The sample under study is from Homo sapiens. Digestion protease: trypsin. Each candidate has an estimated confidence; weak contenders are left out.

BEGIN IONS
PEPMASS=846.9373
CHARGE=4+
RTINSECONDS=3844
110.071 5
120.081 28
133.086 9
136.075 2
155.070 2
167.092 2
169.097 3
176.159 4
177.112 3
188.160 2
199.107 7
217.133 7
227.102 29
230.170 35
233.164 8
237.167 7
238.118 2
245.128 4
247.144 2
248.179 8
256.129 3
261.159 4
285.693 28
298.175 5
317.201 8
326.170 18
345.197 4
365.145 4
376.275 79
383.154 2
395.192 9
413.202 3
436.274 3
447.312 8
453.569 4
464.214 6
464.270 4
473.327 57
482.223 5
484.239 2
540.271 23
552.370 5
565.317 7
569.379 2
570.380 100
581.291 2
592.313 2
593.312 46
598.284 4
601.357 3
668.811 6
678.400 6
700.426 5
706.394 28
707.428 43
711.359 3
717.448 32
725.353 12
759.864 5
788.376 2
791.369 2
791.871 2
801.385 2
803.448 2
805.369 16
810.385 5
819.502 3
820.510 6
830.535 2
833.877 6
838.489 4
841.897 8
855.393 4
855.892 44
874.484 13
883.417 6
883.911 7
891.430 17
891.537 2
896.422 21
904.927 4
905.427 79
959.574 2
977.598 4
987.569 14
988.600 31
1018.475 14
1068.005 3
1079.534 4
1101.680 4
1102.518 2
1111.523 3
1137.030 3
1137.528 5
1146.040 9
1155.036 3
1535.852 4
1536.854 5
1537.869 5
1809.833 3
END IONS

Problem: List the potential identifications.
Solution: [+229.1629]-DC[+57.0215]GC[+57.0215]K[+229.1629]PC[+57.0215]IC[+57.0215]TVPEVSSVFIFPPK[+229.1629]
Match probability: 99%
Close rivals: none in contention

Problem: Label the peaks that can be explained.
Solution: y1 at 376.275, y2 at 473.327, y2²⁺ at 237.167, y3 at 570.380, y3²⁺ at 285.693, y4 at 717.448, y5 at 830.535, y6 at 977.598, b1 at 345.197, b5 at 1079.534, b5²⁺ at 540.271, b7²⁺ at 668.811, b8²⁺ at 725.353, b9²⁺ at 805.369, b10²⁺ at 855.892, b11 at 1809.833, b11²⁺ at 905.427, b13²⁺ at 1018.475, b14²⁺ at 1068.005, b15²⁺ at 1111.523, b16²⁺ at 1155.036, y3-H2O at 552.370, y4-NH3 at 700.426, b11-H2O²⁺ at 896.422, b15-H2O²⁺ at 1102.518, b16-H2O²⁺ at 1146.040, a1 at 317.201, PE-CO internal at 199.107, FP-CO internal at 217.133, PE internal at 227.102, FI-CO internal at 233.164, FP internal at 245.128, VF internal at 247.144, FI internal at 261.159, TVP internal at 298.175, VPE internal at 326.170, PEVS internal at 413.202, F immonium at 120.081, tag ion at 230.170

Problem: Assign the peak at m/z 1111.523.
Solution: m/z 1111.523 = b15²⁺; the first 15 residues (DCGCKPCICTVPEVS), charge 2+.

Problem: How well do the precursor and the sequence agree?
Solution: Calculation gives m/z 846.9412, hence an error of -4.7 ppm.